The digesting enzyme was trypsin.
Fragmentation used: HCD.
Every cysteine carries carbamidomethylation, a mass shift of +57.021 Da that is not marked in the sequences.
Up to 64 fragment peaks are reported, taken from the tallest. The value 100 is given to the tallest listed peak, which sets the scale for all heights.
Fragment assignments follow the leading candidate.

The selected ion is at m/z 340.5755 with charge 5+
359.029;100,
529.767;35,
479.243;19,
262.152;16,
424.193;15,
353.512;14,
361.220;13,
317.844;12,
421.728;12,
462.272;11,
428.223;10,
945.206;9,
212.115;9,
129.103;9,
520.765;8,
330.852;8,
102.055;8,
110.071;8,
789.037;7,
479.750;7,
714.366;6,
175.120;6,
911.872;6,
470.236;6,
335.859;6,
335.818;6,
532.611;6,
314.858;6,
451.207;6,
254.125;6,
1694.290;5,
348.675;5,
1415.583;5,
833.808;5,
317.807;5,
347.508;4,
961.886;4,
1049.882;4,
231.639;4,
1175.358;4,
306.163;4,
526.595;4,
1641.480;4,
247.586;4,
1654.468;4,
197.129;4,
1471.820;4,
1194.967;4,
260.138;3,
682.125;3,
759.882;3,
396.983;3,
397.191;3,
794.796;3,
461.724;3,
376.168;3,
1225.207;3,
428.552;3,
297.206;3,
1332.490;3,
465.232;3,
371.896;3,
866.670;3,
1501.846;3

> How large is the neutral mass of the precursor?
Mass (neutral) 1697.841 Da, computed as (m/z − 1.00728) × 5.

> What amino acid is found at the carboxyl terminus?
R, that is, arginine.

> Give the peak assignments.
- 175.120: y1+ +R
- 262.152: y2+ +S
- 361.220: y3+ +V
- 462.272: y4+ +T
- 231.639: y4++
- 714.366: y6+ +DH
- 421.728: y7++ +K
- 479.243: y8++ +D
- 529.767: y9++ +T
- 353.512: y9+++
- 348.675: y6-H2O++
- 470.236: y8-H2O++
- 520.765: y9-H2O++
- 254.125: b2-NH3+
- 102.055: imm E
- 110.071: imm H

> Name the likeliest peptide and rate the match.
{"NRQEITDKDHTVSR": 0.99}

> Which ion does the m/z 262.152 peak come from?
Assignment for m/z 262.152: y2+, i.e. the last 2 residues (SR), charge 1+.

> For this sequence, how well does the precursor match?
Expected m/z 340.5762; deviation -2.0 ppm.

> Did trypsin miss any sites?
2, C-terminal to R2 and K8.

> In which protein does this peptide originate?
Rho-associated protein kinase 1 (ROCK1, Q13464), residues 927 to 940.